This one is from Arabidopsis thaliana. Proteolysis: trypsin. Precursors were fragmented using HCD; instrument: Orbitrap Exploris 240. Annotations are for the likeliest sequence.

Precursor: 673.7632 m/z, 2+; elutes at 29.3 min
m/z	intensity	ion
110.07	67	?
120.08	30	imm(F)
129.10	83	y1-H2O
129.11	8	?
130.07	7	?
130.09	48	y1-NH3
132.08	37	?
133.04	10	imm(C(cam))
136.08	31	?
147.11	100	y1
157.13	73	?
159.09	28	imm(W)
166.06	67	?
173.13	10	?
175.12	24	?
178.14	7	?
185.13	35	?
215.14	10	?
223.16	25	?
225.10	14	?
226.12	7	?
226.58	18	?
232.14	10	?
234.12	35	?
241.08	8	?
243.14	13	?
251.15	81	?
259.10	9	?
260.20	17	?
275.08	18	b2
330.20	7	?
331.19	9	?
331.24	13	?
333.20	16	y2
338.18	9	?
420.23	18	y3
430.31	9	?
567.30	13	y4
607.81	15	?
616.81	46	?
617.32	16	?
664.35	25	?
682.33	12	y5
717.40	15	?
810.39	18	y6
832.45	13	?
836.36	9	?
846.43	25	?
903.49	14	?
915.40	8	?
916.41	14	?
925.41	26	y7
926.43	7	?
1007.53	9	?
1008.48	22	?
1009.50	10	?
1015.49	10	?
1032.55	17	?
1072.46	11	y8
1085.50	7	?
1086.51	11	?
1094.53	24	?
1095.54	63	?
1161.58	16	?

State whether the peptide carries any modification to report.
Yes. To be listed: carbamidomethylation on C2 and oxidation on M3.

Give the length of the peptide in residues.
The peptide is 10 residues long.

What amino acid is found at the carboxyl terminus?
Lysine [K].

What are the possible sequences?
NC[Carbamidomethyl]M[Oxidation]DQDFSWK
Probability: 99%

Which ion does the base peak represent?
For m/z 147.11, the assignment is y1: the last residue (K), charge 1+.

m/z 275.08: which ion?
m/z 275.08 is identified as b2, representing the first 2 residues (NC), charge 1+.